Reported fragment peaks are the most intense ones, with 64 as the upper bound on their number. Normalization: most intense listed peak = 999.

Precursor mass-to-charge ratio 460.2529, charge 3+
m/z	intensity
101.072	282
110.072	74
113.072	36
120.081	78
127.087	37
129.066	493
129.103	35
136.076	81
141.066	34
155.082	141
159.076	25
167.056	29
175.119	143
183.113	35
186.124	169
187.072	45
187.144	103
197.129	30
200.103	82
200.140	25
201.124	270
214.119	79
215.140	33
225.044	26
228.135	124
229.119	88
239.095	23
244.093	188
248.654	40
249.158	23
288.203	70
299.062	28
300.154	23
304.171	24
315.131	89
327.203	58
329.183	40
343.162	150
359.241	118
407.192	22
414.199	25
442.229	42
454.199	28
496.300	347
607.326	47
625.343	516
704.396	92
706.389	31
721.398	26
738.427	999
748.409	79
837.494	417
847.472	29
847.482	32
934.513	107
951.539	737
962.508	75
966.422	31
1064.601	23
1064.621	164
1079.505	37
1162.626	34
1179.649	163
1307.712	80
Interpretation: AGADINVLEHALR, firm
Formula: C59H99N19O19; Monoisotopic mass: 1377.7365 Da; Precursor error: +0.3 ppm; Bond coverage: 12 of 12; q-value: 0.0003; Source protein: tRNA-dihydrouridine(20/20a) synthase (dusA, A0A7H8UA61); Protein's organism: Enterobacter cloacae; Order taken from the database: none
Marked peaks:
101.072	282	a2
110.072	74	imm. H
113.072	36	?
120.081	78	?
127.087	37	?
129.066	493	b2
129.103	35	?
136.076	81	?
141.066	34	?
155.082	141	?
159.076	25	int AD-CO
167.056	29	?
175.119	143	y1
183.113	35	?
186.124	169	int NV-CO
187.072	45	int AD
187.144	103	?
197.129	30	?
200.103	82	b3
200.140	25	int IN-CO
201.124	270	int DI-CO
214.119	79	int NV
215.140	33	?
225.044	26	?
228.135	124	int IN
229.119	88	int DI
239.095	23	?
244.093	188	int GAD
248.654	40	y4++
249.158	23	?
288.203	70	y2
299.062	28	?
300.154	23	int ADI
304.171	24	y5-H2O++
315.131	89	b4
327.203	58	int INV
329.183	40	?
343.162	150	int DIN
359.241	118	y3
407.192	22	?
414.199	25	int ADIN
442.229	42	int DINV
454.199	28	?
496.300	347	y4
607.326	47	y5-H2O
625.343	516	y5
704.396	92	?
706.389	31	?
721.398	26	y6-NH3
738.427	999	y6
748.409	79	?
837.494	417	y7
847.472	29	?
847.482	32	?
934.513	107	y8-NH3
951.539	737	y8
962.508	75	?
966.422	31	?
1064.601	23	?
1064.621	164	y9
1079.505	37	?
1162.626	34	y10-NH3
1179.649	163	y10
1307.712	80	y12

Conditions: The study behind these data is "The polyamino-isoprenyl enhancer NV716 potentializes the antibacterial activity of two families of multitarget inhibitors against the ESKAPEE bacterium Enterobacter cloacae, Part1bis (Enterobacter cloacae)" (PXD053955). The sample material stems from Enterobacter cloacae. Recorded for this sample: strain: ATCC 23355; material: cell lysate; extract: streptavidin enrichment of click-labelled proteins. Digestion of the proteins employed trypsin. The peptides were measured on Q Exactive Plus. The peak lists were processed by MaxQuant, which moves fragments of known charge to their 1+ m/z.